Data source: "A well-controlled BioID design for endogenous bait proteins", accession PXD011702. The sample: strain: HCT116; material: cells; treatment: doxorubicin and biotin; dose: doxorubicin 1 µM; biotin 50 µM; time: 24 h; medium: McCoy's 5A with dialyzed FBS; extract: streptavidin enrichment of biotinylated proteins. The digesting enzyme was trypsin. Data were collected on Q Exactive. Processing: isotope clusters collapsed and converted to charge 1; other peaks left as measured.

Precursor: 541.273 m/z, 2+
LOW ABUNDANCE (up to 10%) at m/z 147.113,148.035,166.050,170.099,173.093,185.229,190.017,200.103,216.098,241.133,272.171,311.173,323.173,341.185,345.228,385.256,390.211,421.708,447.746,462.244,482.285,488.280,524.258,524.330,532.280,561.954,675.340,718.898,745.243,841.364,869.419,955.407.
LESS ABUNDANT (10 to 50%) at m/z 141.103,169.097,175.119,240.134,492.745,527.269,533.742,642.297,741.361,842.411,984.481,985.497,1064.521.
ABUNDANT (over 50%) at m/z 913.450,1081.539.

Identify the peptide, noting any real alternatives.
PAATVDHSQR
How sure: near certain

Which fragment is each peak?
y1 +R at 175.12, y3 +SQ at 390.21, y4 +H at 527.27, y5 +D at 642.30, y6 +V at 741.36, y7 +T at 842.41, y7++ at 421.71, y8 +A at 913.45, y9 +A at 984.48, y9++ at 492.75, b2 +PA at 169.10, b3 +A at 240.13, b4 +T at 341.19, b4-H2O at 323.17, a2 at 141.10, prec at 1081.54, AT internal at 173.09, SQ internal at 216.10, b2 M+1 at 170.10

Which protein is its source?
CCR4-NOT transcription complex subunit 7 (CNOT7, Q9UIV1), residues 2 to 11.

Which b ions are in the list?
b2, b3 and b4.

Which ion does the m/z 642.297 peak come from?
At m/z 642.297 the ion is y5, which denotes the last 5 residues (DHSQR), charge 1+.